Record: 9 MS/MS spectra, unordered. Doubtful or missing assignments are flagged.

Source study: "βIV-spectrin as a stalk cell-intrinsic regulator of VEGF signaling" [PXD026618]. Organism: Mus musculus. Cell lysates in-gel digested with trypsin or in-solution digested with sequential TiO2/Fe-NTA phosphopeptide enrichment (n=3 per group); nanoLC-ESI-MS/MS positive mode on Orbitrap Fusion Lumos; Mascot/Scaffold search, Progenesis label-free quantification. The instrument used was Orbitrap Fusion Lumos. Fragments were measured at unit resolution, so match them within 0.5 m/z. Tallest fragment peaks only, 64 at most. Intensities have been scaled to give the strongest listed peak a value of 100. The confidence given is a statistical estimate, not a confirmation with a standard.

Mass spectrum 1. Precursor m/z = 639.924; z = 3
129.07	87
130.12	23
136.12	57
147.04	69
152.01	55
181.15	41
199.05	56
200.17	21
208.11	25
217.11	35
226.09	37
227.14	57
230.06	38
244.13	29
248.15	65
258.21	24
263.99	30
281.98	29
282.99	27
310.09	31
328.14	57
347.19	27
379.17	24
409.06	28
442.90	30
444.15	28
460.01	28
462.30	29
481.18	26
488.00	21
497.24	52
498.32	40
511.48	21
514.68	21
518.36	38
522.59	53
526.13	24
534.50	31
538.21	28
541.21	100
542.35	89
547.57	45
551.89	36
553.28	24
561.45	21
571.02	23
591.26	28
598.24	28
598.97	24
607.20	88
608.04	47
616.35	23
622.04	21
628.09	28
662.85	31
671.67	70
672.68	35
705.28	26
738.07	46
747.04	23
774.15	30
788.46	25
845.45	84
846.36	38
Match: EDTDQEEKAS(+79.97)NEDVTK
Confidence: secure, 98%
Monoisotopic mass: 1916.7524 Da; Intensity explained: 19%; Residues whose order the peaks leave open: E1-S10
Assigned peaks: {"y1-18": 129.07, "y1": 147.04, "y2": 248.15, "a2": 217.11, "y4": 462.30, "b10-18(2+)": 598.24, "y5": 591.26, "y3": 347.19, "y6": 705.28, "y14-98(2+)": 788.46, "y11-98(2+)": 616.35, "b9-18(2+)": 514.68}

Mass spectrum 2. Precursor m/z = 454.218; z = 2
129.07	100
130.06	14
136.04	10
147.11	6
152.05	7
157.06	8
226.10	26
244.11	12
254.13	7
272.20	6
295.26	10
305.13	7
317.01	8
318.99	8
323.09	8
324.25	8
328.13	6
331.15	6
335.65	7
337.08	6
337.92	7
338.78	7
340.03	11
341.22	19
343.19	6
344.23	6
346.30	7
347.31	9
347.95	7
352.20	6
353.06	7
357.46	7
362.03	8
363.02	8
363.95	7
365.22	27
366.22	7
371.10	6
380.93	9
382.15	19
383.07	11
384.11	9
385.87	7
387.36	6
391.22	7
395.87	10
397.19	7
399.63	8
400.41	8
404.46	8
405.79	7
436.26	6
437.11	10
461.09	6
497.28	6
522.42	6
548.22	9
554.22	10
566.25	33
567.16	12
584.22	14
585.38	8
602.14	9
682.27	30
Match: PKPS(+79.97)SSPK
Confidence: probable, 85%
Alternative assignments: something unlisted (outside chance, 15%)
Monoisotopic mass: 906.4212 Da; Intensity explained: 38%; Residues whose order the peaks leave open: P1-K2, S4-S5
Assigned peaks: {"y1-18": 129.07, "b6-98": 566.25, "y6": 682.27, "b2": 226.10, "y6-98": 584.22, "b6-98+i": 567.16, "y2": 244.11, "a3": 295.26, "b3": 323.09, "b3-18": 305.13, "y3": 331.15, "y1": 147.11}

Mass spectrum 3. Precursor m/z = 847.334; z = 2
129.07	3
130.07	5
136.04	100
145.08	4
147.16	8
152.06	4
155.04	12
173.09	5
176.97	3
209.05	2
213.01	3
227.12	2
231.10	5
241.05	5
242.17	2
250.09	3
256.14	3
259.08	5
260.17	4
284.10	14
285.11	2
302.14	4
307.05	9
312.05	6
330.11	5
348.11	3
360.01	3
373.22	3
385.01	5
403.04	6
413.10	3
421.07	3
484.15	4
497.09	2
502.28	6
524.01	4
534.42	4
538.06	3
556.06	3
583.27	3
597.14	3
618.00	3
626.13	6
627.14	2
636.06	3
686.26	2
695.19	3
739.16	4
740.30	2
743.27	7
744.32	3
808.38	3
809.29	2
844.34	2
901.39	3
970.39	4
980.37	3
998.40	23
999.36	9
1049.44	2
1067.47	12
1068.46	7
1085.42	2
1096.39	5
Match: ATEEPS(+79.97)GTGS(+79.97)DELIK
Confidence: probable, 85%
Alternative assignments: ATEEPS(+79.97)GT(+79.97)GSDELIK (outside chance, 10%)
The fragments leave the site open.
Monoisotopic mass: 1692.6533 Da; Intensity explained: 25%; Residues whose order the peaks leave open: A1-T2, E4-S6, G7-D11
Assigned peaks for the first candidate: {"b3-18": 284.10, "b2-18": 155.04, "y1": 147.16, "y7-98": 743.27, "y4": 502.28, "b2": 173.09, "y1-17": 130.07, "a2": 145.08, "y2": 260.17, "b3": 302.14, "y11-98(2+)": 583.27, "y1-18": 129.07, "y3": 373.22, "y7-98+i": 744.32, "y9-98": 901.39, "b4-18": 413.10, "b6": 695.19, "b6-98": 597.14, "y8-98": 844.34, "y6-98": 686.26}

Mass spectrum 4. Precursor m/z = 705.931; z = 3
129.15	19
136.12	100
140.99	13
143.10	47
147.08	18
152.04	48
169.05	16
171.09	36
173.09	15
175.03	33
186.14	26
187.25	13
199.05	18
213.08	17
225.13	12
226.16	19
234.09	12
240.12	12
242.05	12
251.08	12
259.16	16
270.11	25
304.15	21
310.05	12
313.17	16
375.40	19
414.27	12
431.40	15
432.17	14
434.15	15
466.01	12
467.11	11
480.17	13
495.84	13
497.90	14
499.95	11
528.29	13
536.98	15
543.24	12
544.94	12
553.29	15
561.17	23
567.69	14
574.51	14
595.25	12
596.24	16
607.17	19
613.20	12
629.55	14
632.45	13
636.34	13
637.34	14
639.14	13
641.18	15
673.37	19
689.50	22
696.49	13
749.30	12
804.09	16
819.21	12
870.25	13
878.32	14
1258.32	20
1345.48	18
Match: GLVAAYS(+79.97)GESDS(+79.97)EEEQER
Confidence: outside chance, 35%
Alternative assignments: GLVAAYS(+79.97)GES(+79.97)DSEEEQER (outside chance, 30%); GLVAAYSGES(+79.97)DS(+79.97)EEEQER (outside chance, 25%); something unlisted (outside chance, 10%)
The fragments leave the site open.
Assigned peaks for the first candidate: {"imm Y": 136.12, "a2": 143.10, "b2": 171.09, "y1": 175.03, "b3": 270.11, "y4": 561.17, "y2": 304.15, "prec-98(3+)": 673.37, "a4": 313.17, "y3": 432.17, "y4-18": 543.24, "y6": 819.21, "a3": 242.05}

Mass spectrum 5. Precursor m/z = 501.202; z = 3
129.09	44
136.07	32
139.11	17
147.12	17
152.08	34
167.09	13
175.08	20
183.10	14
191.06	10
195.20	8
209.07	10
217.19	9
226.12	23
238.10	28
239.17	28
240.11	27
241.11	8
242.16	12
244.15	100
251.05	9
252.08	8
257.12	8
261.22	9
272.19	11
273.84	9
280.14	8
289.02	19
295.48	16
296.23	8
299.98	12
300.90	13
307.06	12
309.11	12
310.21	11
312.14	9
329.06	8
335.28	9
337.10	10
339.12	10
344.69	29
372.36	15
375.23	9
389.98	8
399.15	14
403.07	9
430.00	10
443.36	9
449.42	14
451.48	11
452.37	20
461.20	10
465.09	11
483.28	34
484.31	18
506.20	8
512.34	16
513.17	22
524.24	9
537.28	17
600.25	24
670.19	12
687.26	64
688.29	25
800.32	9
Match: no confident match

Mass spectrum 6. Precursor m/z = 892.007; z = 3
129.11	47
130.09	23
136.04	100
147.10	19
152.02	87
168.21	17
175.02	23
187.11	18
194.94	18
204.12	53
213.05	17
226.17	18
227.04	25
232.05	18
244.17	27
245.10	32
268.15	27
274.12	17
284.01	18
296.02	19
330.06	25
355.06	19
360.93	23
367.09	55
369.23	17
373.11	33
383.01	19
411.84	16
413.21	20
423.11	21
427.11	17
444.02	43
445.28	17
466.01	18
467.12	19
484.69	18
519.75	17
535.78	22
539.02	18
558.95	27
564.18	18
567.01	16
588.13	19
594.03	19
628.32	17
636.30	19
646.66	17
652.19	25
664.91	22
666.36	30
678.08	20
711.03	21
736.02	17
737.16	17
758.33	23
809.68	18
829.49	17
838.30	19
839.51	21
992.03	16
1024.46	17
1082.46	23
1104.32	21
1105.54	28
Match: no peptide assigned

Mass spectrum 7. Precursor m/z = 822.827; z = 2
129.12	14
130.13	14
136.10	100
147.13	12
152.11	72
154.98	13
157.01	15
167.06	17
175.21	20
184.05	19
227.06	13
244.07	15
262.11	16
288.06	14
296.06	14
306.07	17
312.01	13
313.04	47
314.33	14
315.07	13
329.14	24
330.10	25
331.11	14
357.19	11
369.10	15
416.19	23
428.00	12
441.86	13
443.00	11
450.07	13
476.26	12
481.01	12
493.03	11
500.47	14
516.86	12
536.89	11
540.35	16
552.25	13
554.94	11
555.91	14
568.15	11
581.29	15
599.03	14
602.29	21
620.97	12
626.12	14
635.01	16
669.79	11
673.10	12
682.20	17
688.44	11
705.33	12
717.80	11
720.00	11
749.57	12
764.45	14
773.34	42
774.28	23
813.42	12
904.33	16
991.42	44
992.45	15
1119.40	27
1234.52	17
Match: S(+79.97)NEDQSMGNWQIR
Confidence: secure, 99%
Monoisotopic mass: 1643.6399 Da; Intensity explained: 30%; Residues whose order the peaks leave open: S1-E3, G8-N9
Assigned peaks: {"b3-98": 313.04, "y8": 991.42, "y6": 773.34, "y9": 1119.40, "y3": 416.19, "y4": 602.29, "y1": 175.21, "b2-98": 184.05, "y10": 1234.52, "y7": 904.33, "y1-18": 157.01, "y8+i": 992.45, "y2": 288.06, "a5": 626.12, "b4-98": 428.00}

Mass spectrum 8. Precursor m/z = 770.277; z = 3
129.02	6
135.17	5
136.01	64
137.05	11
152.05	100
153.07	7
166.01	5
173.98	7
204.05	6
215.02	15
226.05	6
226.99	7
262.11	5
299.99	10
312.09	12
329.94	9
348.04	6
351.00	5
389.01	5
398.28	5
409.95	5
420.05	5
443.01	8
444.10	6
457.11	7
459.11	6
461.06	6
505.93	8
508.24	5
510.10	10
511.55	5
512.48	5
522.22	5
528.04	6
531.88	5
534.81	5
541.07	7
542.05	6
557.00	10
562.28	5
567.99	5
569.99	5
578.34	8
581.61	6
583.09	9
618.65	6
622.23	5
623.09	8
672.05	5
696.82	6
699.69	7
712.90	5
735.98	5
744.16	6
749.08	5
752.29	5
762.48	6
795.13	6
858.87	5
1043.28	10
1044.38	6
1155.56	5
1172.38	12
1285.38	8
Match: LEGDS(+79.97)DDLLEDS(+79.97)DSEEHSR picked at isotope +1
Confidence: probable, 95%
Monoisotopic mass: 2306.8101 Da; Intensity explained: 14%; Residues whose order the peaks leave open: L1-G3, D4-D7, L8-H17, S18-R19
Assigned peaks: {"a2": 215.02, "y10-98": 1172.38, "y9-98": 1043.28, "b3": 299.99, "y4-18": 510.10, "y9-98+i": 1044.38, "y2": 262.11, "y9-98(2+)": 522.22, "y12(2+)": 749.08}

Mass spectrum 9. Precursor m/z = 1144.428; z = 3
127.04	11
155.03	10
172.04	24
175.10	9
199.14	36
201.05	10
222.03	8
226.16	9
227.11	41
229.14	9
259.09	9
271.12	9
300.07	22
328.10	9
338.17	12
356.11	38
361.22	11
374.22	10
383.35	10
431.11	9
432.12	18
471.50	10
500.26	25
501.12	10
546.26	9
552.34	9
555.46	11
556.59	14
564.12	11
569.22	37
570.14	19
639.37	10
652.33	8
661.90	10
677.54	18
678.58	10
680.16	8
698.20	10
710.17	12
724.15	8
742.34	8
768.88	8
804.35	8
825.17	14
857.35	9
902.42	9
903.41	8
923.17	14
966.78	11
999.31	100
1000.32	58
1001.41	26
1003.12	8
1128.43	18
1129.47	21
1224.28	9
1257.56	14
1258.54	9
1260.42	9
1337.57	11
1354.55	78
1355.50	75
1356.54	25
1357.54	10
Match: unknown